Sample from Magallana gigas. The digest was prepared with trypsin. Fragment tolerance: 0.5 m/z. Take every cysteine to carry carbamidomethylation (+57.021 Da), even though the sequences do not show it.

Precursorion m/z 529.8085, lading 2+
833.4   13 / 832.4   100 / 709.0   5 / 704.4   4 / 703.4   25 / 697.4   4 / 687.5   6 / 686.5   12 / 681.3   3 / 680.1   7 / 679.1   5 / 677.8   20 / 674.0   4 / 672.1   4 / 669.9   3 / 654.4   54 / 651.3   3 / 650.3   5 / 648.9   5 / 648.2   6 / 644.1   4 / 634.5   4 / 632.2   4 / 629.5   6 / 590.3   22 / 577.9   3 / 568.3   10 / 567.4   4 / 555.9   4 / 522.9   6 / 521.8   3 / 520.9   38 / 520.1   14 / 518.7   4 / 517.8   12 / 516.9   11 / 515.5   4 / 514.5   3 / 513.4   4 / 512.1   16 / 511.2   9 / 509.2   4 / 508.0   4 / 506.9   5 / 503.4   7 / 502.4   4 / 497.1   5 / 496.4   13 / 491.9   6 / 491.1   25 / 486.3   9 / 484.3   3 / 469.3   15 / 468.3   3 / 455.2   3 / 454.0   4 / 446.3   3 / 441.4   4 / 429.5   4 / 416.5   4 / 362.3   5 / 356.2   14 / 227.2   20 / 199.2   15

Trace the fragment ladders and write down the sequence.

The neutral mass calculated from the precursor m/z 529.8085 and charge 2+ is 1057.602 Da.

From the C-terminus, the y series, with water plus one proton (19.018) as its origin:
y(n) 362.3: +343.3 = an unread stretch
y(n) 590.3: +228.0 = a gap (could be D + L/I, or E + V, or M + P, or N + N, in either order)
y(n) 703.4: +113.1 = L/I
y(n) 832.4: +129.0 = E
Last y -> MH+ (whole peptide): 226.2 = a gap (could be E + P, or L/I + L/I, in either order)

In the b series, reading runs from the N-terminus and begins at a proton (1.007):
b2 227.2: +226.2 = a gap (could be E + P, or L/I + L/I, in either order)
b3 356.2: +129.0 = E
b4 469.3: +113.1 = L/I
b5 568.3: +99.0 = V
b6 697.4: +129.1 = E
Interval from the last b ion to the full peptide (MH+ less H2O): 343.2 = an unread stretch

These singly charged ions give only part of the sequence: <226.2>ELVE<343.3>. Mass does not tell L from I, so L stands for either.

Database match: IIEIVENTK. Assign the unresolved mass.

The gap of 226.2 is II, calculated 226.168.
The gap of 343.3 is NTK, calculated 343.186.
Whole peptide: calculated 1057.602 Da, measured 1057.602.

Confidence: 99%
Assigned peaks:
m/z 832.4: y7+
m/z 520.9: precursor-H2O++
m/z 703.4: y6+
m/z 590.3: y5+
m/z 227.2: b2+
m/z 199.2: a2+
m/z 469.3: b4+
m/z 356.2: b3+
m/z 833.4: y7+ isotope
m/z 568.3: b5+
m/z 362.3: y3+
m/z 697.4: b6+
m/z 704.4: y6+ isotope